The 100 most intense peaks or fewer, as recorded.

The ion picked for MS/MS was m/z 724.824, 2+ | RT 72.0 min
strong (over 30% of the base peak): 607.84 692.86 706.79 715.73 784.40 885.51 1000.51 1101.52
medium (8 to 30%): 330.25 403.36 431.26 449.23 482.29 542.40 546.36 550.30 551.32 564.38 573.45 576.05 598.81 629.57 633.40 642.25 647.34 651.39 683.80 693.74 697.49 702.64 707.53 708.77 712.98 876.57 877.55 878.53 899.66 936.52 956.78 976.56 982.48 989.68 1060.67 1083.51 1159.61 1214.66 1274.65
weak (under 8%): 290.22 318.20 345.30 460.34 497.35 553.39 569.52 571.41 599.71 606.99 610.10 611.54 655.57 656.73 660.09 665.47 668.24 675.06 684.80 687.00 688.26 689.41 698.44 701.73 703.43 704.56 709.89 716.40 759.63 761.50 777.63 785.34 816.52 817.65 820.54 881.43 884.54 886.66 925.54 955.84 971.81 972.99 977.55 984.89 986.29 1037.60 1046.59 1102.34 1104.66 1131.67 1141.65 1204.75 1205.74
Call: FSITDTSM[+15.9949]M[+15.9949]LDR (prob. 99%)
Theoretical neutral mass: 1447.6323 Da
Matched intensity: 52%
Bond coverage: 11 of 11
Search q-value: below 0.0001
Order taken from the database: none
Marked peaks: 290.22 [y2] | 330.25 [b3-H2O] | 403.36 [y3] | 431.26 [b4-H2O] | 449.23 [b4] | 546.36 [b5-H2O] | 550.30 [y4] | 551.32 [y9++] | 564.38 [b5] | 607.84 [y10++] | 647.34 [b6-H2O] | 651.39 [y11++] | 665.47 [b6] | 697.49 [y5] | 698.44 [y5 M+1] | 715.73 [precursor-H2O++] | 784.40 [y6] | 785.34 [y6 M+1] | 881.43 [b8-H2O] | 885.51 [y7] | 886.66 [y7 M+1] | 982.48 [y8-H2O] | 1000.51 [y8] | 1046.59 [b9] | 1083.51 [y9-H2O] | 1101.52 [y9] | 1102.34 [y9 M+1] | 1141.65 [b10-H2O] | 1159.61 [b10] | 1214.66 [y10] | 1274.65 [b11]

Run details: Sample from Staphylococcus aureus subsp. aureus str. Newman. Experimental condition: strain: Newman; material: cells; medium: chemically defined medium without methionine; treatment: methionine addition after methionine deprivation; dose: 10 mM methionine; time: 60 min after methionine addition; method: Orbitrap Elite, label-free. For digestion, trypsin was used. Frag. method: CID. Expect fragment mass errors of up to 0.5 m/z.